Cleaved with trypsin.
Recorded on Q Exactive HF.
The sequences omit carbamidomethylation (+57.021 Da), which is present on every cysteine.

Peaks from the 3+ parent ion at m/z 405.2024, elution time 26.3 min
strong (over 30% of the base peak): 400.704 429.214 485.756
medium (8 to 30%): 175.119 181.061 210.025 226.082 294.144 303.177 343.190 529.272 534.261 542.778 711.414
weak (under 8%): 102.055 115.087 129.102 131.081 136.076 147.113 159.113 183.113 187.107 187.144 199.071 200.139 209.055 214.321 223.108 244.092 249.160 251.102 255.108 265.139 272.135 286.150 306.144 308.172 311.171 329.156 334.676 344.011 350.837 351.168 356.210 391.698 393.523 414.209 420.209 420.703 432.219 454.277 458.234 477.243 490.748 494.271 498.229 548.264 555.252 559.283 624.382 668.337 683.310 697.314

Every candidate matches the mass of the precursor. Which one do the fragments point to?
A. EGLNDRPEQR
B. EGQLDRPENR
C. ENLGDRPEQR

Selected: C, ENLGDRPEQR. The counts of b and y ions that match are 9 for A, 2 for B and 11 for C.

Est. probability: 0.99
Marked peaks: 175.119 = y1+; 303.177 = y2+; 432.219 = y3+; 529.272 = y4+; 265.139 = y4++; 343.190 = y5++; 400.704 = y6++; 429.214 = y7++; 485.756 = y8++; 542.778 = y9++; 244.092 = b2+; 286.150 = y2-NH3+; 414.209 = y3-H2O+; 334.676 = y5-NH3++; 420.209 = y7-H2O++; 420.703 = y7-NH3++; 477.243 = y8-NH3++; 534.261 = y9-NH3++; 226.082 = b2-H2O+; 102.055 = a1+; 272.135 = int(DR); 329.156 = int(GDR); 498.229 = int(DRPE)